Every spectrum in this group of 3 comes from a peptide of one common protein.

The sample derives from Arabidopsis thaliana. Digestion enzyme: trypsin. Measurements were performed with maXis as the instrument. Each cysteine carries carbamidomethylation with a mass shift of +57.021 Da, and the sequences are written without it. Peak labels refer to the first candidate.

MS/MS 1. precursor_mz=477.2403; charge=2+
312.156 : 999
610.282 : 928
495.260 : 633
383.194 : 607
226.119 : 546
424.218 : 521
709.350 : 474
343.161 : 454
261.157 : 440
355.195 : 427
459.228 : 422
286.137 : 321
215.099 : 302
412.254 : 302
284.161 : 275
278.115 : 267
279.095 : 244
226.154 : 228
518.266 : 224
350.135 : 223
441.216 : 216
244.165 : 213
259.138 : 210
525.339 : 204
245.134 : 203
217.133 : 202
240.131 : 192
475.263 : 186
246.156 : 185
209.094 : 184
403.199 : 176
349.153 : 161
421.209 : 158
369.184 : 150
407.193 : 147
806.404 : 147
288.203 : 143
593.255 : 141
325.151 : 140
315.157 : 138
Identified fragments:
y2 +NK	261.157
y3 +Y	424.218
y4 +A	495.260
y5 +D	610.282
y6 +V	709.350
y7 +P	806.404
b4	459.228
y3-NH3	407.193
y5-NH3	593.255
b4-H2O	441.216
a2	217.133
int. PVD	312.156
int. AYN	349.153
int. DAY	350.135
int. PVDA	383.194
Best hit: FPVDAYNK
Estimated probability: 0.99

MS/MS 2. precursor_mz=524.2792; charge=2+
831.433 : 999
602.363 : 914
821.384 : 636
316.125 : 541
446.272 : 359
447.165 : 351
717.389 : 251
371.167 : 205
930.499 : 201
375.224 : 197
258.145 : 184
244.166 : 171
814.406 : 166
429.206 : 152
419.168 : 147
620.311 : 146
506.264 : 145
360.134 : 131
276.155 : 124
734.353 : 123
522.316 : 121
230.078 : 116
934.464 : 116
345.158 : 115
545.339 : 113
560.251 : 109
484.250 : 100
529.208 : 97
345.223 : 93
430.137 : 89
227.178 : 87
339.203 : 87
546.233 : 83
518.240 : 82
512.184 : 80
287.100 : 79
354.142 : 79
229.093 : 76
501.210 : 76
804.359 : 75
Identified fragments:
y2 +EK	276.155
y3 +V	375.224
y4 +M	506.264
y5 +N	620.311
y6 +N	734.353
y7 +S	821.384
y8 +L	934.464
b2 +IL	227.178
y2-H2O	258.145
y7-NH3	804.359
int. SNN	316.125
int. NMV	345.158
int. NNM	360.134
int. LSNN	429.206
int. SNNM	447.165
Best hit: ILSNNMVEK
Estimated probability: 0.99

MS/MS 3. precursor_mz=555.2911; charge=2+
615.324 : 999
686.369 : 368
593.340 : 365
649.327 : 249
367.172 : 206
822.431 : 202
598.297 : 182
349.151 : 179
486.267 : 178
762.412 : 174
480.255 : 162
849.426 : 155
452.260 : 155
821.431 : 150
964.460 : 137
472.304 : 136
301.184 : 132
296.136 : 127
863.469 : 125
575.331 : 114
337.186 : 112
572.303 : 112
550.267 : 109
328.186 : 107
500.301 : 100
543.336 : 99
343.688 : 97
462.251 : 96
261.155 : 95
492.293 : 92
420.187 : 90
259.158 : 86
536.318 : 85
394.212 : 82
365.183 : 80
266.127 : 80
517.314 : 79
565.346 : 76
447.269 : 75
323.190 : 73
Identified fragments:
y2 +NK	261.155
b4	500.301
b5 +D	615.324
b6 +A	686.369
b6(2+)	343.688
b7 +Y	849.426
b5-NH3	598.297
a4	472.304
a7	821.431
int. AYN	349.151
Best hit: RFPVDAYNK
Estimated probability: 0.99

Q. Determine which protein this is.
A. L-galactono-1,4-lactone dehydrogenase, mitochondrial (GLDH, Q9SU56).

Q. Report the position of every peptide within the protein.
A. RFPVDAYNK (576-584), FPVDAYNK (577-584), ILSNNMVEK (594-602).

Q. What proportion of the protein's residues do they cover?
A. Covered residues: 18/610 (3%).